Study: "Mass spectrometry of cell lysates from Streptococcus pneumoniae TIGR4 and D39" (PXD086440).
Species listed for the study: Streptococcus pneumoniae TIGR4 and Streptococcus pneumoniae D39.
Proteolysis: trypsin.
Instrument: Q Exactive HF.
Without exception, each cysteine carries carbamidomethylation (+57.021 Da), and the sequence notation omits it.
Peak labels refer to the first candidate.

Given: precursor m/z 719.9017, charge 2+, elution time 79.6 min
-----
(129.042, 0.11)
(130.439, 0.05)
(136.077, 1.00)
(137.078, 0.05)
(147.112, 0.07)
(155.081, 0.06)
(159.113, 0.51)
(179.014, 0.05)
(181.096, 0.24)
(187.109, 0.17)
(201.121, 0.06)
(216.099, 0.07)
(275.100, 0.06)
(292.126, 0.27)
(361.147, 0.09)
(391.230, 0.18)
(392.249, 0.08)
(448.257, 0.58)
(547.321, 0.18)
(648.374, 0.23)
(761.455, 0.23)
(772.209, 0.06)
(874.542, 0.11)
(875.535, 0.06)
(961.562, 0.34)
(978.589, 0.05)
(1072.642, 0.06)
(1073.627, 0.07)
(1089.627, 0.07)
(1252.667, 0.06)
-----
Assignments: [(136.077, "immonium Y"), (448.257, "y4"), (159.113, "a2"), (961.562, "y9"), (292.126, "internal-YQ"), (648.374, "y6"), (761.455, "y7"), (547.321, "y5"), (391.230, "y3"), (187.109, "b2"), (874.542, "y8"), (147.112, "y1"), (1089.627, "y10"), (216.099, "internal-QS"), (201.121, "internal-SI"), (155.081, "internal-GP")]
Best hit: SVYQSILTVGPFK
Certainty: near certain, 99%
Next best: n/a
Formula: C68H107N15O19; Calculated monoisotopic mass: 1437.7868 Da; Protein match: P-type Ca(2+) transporter (SPD_1383, A0A0H2ZP05); Position in protein: 817-829; Neutral mass: 1437.789 Da; Residues whose order the peaks leave open: S1-V2, P11-F12